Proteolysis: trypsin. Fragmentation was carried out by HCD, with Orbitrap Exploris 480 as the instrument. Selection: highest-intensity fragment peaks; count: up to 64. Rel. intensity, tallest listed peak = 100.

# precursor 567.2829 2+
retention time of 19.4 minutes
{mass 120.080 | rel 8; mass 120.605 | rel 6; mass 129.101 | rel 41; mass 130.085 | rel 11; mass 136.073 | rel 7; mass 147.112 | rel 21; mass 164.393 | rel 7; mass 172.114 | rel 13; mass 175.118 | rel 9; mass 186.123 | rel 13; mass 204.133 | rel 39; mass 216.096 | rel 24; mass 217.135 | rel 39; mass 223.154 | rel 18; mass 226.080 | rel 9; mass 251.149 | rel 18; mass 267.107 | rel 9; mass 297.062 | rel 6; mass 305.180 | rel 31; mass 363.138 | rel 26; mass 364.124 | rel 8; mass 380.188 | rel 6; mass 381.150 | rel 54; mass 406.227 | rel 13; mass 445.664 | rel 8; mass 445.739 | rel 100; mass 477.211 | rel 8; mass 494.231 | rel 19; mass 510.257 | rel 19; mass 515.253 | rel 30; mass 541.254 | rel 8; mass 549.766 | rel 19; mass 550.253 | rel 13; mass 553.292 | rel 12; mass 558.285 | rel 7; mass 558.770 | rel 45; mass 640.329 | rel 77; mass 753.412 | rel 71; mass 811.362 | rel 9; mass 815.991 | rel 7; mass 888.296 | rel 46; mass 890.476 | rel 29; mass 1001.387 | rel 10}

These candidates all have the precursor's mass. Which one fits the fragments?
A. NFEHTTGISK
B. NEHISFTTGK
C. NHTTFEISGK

It is B, NEHISFTTGK. Matched ions (b and y): 3 for A, 12 for B and 4 for C.

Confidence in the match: high
Marked peaks: 120.080 imm F, 129.101 y1-H2O, 130.085 y1-NH3, 147.112 y1, 186.123 y2-H2O, 204.133 y2, 216.096 a2, 223.154 internal-HI-CO, 226.080 b2-H2O, 251.149 internal-HI, 267.107 internal-EH, 305.180 y3, 363.138 b3-H2O, 364.124 b3-NH3, 380.188 internal-EHI, 381.150 b3, 406.227 y4, 445.739 y8++, 477.211 b4-NH3, 494.231 b4, 510.257 y9++, 553.292 y5, 558.770 precursor-NH3++, 640.329 y6, 753.412 y7, 811.362 b7-H2O, 890.476 y8